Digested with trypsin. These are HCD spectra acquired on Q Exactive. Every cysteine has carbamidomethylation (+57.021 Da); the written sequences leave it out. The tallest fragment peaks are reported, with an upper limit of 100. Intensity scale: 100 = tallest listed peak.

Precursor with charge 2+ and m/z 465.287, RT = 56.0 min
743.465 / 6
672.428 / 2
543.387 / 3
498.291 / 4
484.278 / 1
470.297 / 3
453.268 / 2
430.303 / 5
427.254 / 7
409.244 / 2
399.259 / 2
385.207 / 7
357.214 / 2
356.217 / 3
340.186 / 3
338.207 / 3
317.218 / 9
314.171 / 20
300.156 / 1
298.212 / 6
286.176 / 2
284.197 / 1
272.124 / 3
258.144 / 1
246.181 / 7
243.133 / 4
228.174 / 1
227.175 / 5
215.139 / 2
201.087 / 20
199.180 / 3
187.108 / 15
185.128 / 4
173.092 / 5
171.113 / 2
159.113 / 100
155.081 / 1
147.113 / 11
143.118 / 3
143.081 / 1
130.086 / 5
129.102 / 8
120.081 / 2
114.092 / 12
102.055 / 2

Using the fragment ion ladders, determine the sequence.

A neutral mass of 928.559 Da follows from the precursor at m/z 465.287 with charge 2+.

y ladder, read from the C-terminal end, beginning with water plus a proton (19.018):
y1 147.113: +128.095 = K
y2 246.181: +99.068 = V
y3 317.218: +71.037 = A
y4 430.303: +113.085 = L/I
y5 543.387: +113.084 = L/I
y6 672.428: +129.041 = E
y7 743.465: +71.037 = A
From the last y ion up to MH+: 186.10 = possibly S + V

With a proton (1.007) as the starting point, the b ladder from the N-terminus reads:
b2 187.108: +186.101 = possibly S + V
b3 258.144: +71.036 = A

Putting the steps together: [gap 186.101]AELLAVK. This is not a full sequence. Leu and Ile weigh the same, so both are written L.

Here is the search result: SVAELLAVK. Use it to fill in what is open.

The gap of 186.101 is SV, calculated 186.100.
The peptide's calculated mass is 928.559 Da.

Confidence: firm, 99%
Labelled peaks: 147.113 y1+; 246.181 y2+; 317.218 y3+; 430.303 y4+; 543.387 y5+; 672.428 y6+; 743.465 y7+; 187.108 b2+; 258.144 b3+; 129.102 y1-H2O+; 130.086 y1-NH3+; 159.113 a2+; 143.118 internal-VA-CO; 171.113 internal-VA; 173.092 internal-AE-CO; 185.128 internal-LA; 199.180 internal-LL-CO; 201.087 internal-AE; 215.139 internal-EL-CO; 227.175 internal-LL; 243.133 internal-EL; 284.197 internal-LAV; 298.212 internal-LLA; 300.156 internal-VAE; 314.171 internal-AEL; 338.207 internal-ELL-H2O; 356.217 internal-ELL; 427.254 internal-AELL; 102.055 immonium E